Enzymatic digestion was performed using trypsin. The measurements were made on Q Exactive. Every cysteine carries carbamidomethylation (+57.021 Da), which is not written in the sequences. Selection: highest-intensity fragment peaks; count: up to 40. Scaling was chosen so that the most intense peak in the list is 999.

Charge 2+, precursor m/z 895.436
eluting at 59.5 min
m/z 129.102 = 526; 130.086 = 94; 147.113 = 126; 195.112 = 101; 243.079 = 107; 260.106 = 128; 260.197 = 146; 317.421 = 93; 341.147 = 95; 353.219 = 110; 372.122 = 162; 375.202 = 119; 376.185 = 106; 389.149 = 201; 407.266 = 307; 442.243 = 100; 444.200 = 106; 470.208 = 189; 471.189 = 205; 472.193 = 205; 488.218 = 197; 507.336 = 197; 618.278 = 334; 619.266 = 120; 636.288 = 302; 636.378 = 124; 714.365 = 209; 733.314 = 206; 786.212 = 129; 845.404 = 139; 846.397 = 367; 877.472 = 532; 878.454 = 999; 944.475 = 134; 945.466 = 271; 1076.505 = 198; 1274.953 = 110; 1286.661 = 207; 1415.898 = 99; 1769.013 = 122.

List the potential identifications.
KIEEDVMVLDDQNNK
Match probability: 99%

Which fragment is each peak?
y1 (147.11), y3 (375.20), y5 (618.28), y6 (733.31), y7 (846.40), y8 (945.47), y9 (1076.51), b6 (714.37), b7 (845.40), b8 (944.48), y1-H2O (129.10), y1-NH3 (130.09), b3-H2O (353.22)